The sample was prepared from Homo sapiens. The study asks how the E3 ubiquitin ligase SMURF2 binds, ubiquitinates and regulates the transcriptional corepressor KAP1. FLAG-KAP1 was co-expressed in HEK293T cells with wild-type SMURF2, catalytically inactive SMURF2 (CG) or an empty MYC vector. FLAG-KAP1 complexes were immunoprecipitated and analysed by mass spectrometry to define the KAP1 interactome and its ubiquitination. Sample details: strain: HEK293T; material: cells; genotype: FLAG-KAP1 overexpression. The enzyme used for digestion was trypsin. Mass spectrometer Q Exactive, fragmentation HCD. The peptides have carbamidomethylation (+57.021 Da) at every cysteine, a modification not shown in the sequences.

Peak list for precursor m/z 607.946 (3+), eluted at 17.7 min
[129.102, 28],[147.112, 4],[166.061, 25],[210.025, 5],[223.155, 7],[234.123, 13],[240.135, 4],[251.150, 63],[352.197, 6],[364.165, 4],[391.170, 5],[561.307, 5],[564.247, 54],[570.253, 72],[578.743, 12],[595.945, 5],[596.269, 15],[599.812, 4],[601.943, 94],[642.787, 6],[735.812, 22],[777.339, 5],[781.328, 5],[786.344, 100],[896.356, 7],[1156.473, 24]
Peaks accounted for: 786.344: y_13++ | 601.943: p-H2O+++ | 570.253: y_14+++ | 251.150: b_2+ | 129.102: y_1-H2O+ | 1156.473: y_9+ | 735.812: y_12++ | 578.743: y_9++ | 223.155: a_2+ | 896.356: y_7+ | 352.197: b_3+ | 642.787: y_10++ | 777.339: y_13-H2O++ | 391.170: y_6++ | 781.328: y_6+ | 147.112: y_1+ | 364.165: y_3+
Peptide matches: {"IHTGEKPYDCKECGK": 0.95}
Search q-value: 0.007
Observed mass: 1820.816 Da
Order not shown by the fragments: G4-E5, P7-Y8, C10-E12, C13-G14